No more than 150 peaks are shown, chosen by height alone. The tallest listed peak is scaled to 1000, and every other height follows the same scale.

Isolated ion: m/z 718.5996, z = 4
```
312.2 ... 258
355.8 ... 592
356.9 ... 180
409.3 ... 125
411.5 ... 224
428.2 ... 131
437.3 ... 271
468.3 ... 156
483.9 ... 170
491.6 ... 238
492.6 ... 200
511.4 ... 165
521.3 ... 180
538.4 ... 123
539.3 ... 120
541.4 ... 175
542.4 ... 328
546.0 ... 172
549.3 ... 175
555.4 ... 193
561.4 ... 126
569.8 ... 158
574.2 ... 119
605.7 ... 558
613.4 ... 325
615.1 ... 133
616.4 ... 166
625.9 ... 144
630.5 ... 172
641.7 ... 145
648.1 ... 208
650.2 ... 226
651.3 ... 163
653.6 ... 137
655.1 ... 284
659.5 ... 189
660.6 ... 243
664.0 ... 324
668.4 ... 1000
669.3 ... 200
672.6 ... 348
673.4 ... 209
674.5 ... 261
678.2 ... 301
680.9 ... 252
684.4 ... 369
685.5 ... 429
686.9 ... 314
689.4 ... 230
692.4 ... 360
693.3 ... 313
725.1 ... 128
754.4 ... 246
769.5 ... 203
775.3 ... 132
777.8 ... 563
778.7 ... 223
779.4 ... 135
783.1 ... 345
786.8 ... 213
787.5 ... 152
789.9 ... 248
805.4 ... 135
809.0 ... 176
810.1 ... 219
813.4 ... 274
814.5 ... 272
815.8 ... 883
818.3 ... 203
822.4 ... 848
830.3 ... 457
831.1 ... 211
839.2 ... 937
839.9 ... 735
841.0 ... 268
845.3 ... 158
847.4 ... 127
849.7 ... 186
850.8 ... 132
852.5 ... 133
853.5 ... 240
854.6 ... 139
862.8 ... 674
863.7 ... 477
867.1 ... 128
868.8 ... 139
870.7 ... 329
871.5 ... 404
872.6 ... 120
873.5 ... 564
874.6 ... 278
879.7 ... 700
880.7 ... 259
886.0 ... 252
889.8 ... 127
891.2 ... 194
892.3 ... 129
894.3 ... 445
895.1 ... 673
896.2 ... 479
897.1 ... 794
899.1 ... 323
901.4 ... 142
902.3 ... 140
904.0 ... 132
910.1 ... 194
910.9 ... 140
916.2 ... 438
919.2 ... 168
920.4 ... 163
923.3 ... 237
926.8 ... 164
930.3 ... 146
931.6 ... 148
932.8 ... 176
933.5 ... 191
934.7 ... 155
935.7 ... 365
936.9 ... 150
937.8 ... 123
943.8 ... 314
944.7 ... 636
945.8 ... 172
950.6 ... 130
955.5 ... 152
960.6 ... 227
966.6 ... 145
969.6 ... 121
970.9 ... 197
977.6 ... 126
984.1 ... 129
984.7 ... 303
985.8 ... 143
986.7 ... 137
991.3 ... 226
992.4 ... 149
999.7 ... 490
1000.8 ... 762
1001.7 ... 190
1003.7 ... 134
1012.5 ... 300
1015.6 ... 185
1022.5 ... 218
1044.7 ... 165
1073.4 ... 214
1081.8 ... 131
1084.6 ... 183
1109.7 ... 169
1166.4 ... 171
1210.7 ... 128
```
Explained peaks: [(312.2, "y2 +HR"), (542.4, "y4 +TE"), (613.4, "y5 +A"), (873.5, "y7 +YP"), (830.3, "y14^2"), (895.1, "y15^2 +E"), (944.7, "y16^2 +V"), (1044.7, "y18^2 +SL"), (839.2, "y22^3"), (428.2, "b5"), (541.4, "b6 +L"), (871.5, "b9 +NES"), (984.7, "b10 +L"), (822.4, "b16^2"), (879.7, "b17^2 +N"), (1081.8, "b20^2 +IQY"), (872.6, "b9 isotope"), (874.6, "y7 isotope"), (985.8, "b10 isotope")]
Call: SPTAALNESLVECPKCNIQYPATEHR
Estimated probability: 90%
Competing matches: none found
Taxon: Homo sapiens; Precursor neutral mass: 2870.369 Da

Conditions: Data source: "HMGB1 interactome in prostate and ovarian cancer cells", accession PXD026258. The sample was sourced from Homo sapiens. Enzyme used for proteolysis: trypsin. Fragmentation was carried out by CID, with LTQ Orbitrap Velos as the instrument. MS2 resolution: low (0.5 m/z tolerance).